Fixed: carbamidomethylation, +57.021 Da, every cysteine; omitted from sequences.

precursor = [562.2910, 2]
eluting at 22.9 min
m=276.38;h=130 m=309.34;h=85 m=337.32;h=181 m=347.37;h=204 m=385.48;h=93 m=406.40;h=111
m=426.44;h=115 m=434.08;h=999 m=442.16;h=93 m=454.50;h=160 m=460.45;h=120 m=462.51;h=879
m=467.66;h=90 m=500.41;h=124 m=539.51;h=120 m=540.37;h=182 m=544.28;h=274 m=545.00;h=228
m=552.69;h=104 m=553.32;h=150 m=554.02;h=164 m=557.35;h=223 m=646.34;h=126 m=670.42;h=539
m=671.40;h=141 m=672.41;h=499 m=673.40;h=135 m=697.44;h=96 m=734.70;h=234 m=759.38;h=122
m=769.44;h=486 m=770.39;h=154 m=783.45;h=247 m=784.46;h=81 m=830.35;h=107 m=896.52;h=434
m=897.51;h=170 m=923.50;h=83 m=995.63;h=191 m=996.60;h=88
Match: EAGPPPDLATR [99%]
Elemental formula: C48H78N14O17; Bonds covered: 7 of 10; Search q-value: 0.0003; Stretches of unproven order: E1-A2, P6-D7, T10-R11
Peak annotations:
m=276.38;h=130 [y2] m=309.34;h=85 [unknown] m=337.32;h=181 [b4-H2O] m=347.37;h=204 [y3] m=385.48;h=93 [y7 2+] m=406.40;h=111 [unknown]
m=426.44;h=115 [unknown] m=434.08;h=999 [y8 2+] m=442.16;h=93 [unknown] m=454.50;h=160 [unknown] m=460.45;h=120 [y4] m=462.51;h=879 [y9 2+]
m=467.66;h=90 [unknown] m=500.41;h=124 [unknown] m=539.51;h=120 [unknown] m=540.37;h=182 [unknown] m=544.28;h=274 [unknown] m=545.00;h=228 [unknown]
m=552.69;h=104 [unknown] m=553.32;h=150 [parent-H2O 2+] m=554.02;h=164 [unknown] m=557.35;h=223 [y5-H2O] m=646.34;h=126 [b7-H2O] m=670.42;h=539 [unknown]
m=671.40;h=141 [unknown] m=672.41;h=499 [y6] m=673.40;h=135 [y6 13C] m=697.44;h=96 [unknown] m=734.70;h=234 [unknown] m=759.38;h=122 [b8-H2O]
m=769.44;h=486 [y7] m=770.39;h=154 [y7 13C] m=783.45;h=247 [unknown] m=784.46;h=81 [unknown] m=830.35;h=107 [b9-H2O] m=896.52;h=434 [unknown]
m=897.51;h=170 [unknown] m=923.50;h=83 [y9] m=995.63;h=191 [unknown] m=996.60;h=88 [unknown]

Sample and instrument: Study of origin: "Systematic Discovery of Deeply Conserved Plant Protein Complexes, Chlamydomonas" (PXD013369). Biological source: Chlamydomonas reinhardtii. Co-fractionation mass spectrometry (CF-MS) of Chlamydomonas reinhardtii native protein extracts, used to find conserved plant protein complexes. Whole-organism extract of strain UTEX 90 was separated by size exclusion and by ion exchange chromatography. An attempted nuclear extract of the cell-wall-less strain UTEX 2337 was separated by size exclusion. Each fraction was analysed by LC-MS/MS. Recorded for this sample: run type: fraction series; material: whole cells; fraction: 50. The digest was prepared with trypsin. The fragmentation method was CID. Fragment masses are of low resolution, good to about 0.5 m/z.